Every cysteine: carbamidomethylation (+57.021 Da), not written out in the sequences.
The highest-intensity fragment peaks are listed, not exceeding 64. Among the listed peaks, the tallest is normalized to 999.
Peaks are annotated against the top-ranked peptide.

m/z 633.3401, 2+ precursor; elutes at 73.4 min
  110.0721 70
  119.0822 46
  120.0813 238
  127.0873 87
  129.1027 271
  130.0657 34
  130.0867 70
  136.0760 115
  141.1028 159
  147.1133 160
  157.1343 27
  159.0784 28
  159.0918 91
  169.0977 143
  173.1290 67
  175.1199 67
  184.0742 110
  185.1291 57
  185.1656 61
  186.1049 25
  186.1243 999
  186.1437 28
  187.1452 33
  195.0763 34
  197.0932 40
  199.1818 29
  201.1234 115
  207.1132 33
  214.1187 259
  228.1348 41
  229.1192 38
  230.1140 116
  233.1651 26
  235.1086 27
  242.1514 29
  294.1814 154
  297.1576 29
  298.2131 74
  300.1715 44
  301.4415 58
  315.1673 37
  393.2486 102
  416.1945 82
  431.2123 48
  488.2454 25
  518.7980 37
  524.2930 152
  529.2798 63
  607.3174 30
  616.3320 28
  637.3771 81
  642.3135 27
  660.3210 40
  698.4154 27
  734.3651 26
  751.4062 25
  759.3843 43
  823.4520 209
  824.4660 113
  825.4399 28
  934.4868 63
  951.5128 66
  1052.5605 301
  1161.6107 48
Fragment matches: 120.08 imm F, 129.10 y1-H2O, 130.09 y1-NH3, 147.11 y1, 186.12 a2, 197.09 b2-NH3, 214.12 b2, 297.16 b3-H2O, 315.17 b3, 759.38 b7, 934.49 y8-NH3, 951.51 y8, 1052.56 y9
Best hit: VNTITTEFVNK (strong, 90%)
PTMs: none
Elemental formula: C56H92N14O19
Theoretical neutral mass: 1264.6663 Da
Cleavages seen: 4 of 10
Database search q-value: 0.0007
Organism: Danio rerio
Observed mass: 1264.666 Da

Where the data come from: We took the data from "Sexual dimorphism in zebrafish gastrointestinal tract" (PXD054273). Origin (species): Danio rerio. Sample conditions: material: gastrointestinal tract. Enzymatic digestion was performed using trypsin. MS2 spectra: HCD, acquired on Q Exactive HF.